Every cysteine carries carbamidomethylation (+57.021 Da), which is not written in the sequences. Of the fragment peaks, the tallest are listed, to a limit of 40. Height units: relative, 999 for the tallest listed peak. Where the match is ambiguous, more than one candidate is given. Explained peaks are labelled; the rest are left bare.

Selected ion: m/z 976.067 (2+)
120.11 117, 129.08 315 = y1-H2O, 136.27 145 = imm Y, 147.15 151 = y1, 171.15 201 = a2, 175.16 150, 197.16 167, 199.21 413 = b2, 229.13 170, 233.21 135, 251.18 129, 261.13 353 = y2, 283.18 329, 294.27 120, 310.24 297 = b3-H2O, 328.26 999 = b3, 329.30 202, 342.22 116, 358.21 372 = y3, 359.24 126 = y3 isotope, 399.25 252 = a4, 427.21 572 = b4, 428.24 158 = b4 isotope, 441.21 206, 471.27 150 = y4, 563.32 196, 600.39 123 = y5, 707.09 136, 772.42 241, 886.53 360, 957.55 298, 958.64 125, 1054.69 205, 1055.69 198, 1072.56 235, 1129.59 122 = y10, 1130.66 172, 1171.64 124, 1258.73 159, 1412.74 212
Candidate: VVEVIPGKPYVGLELPNK
Chance of being right: 99%
Other candidates: none close
Molecular formula: C92H151N21O25 | Calculated monoisotopic mass: 1950.1190 Da | Bond coverage: 9 of 17 | Order not shown by the fragments: I5-K8, P9-L13

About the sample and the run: Species of origin: Salmonella phage SPN3US. Sample details: material: cells; medium: M9CA medium with glucose. Peptides were generated by digestion with trypsin. Acquired on Orbitrap Fusion Lumos. Fragment m/z values are accurate only to about 0.5.